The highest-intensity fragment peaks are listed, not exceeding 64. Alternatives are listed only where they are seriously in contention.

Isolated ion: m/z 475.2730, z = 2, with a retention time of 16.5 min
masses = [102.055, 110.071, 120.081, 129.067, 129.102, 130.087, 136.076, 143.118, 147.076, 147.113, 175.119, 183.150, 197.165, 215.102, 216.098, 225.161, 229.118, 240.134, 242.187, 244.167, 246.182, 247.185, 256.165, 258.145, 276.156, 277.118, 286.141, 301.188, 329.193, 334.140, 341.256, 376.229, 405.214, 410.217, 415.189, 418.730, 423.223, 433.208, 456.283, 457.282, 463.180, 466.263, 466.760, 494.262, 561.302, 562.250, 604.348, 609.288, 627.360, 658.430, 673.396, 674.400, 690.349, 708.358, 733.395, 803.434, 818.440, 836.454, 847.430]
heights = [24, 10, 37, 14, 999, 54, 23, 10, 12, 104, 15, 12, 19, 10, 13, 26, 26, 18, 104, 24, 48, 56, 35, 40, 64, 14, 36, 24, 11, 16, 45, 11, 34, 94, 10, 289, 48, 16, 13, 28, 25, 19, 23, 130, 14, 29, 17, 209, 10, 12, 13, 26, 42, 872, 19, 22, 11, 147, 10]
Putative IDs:
  LKVDAFEK (99%)
Calculated mass: 948.5280 Da; Bond coverage: 7 of 7; Protein match: Methanogenesis marker protein 6 (MMP0337, Q6M0D4); Position in protein: 132-139; Protein's organism: Methanococcus maripaludis; Order not fixed by the main ion series: none
What each peak is: y1 = 147.113, y2 = 276.156, y3 = 423.223, y4 = 494.262, y5 = 609.288, y6 = 708.358, y7 = 836.454, y7++ = 418.730, b2 = 242.187, b3 = 341.256, b4 = 456.283, b7 = 803.434, y1-H2O = 129.102, y1-NH3 = 130.087, y2-H2O = 258.145, y3-H2O = 405.214, y6-H2O = 690.349, y7-H2O = 818.440, y7-NH3++ = 410.217, b2-NH3 = 225.161, parent-H2O++ = 466.263, parent-NH3++ = 466.760, int(VD) = 215.102, int(FE) = 277.118, int(VDA) = 286.141, int(DAF) = 334.140, int(VDAF) = 433.208, int(DAFE) = 463.180, immonium E = 102.055, immonium F = 120.081

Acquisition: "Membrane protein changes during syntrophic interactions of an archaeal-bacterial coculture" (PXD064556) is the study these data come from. The study's record names Nitratidesulfovibrio vulgaris str. Hildenborough and Methanococcus maripaludis S2. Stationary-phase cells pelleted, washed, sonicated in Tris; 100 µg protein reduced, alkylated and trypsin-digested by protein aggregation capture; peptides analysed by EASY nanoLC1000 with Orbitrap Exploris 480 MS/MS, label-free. Digested with trypsin. Acquisition: HCD on Orbitrap Exploris 480.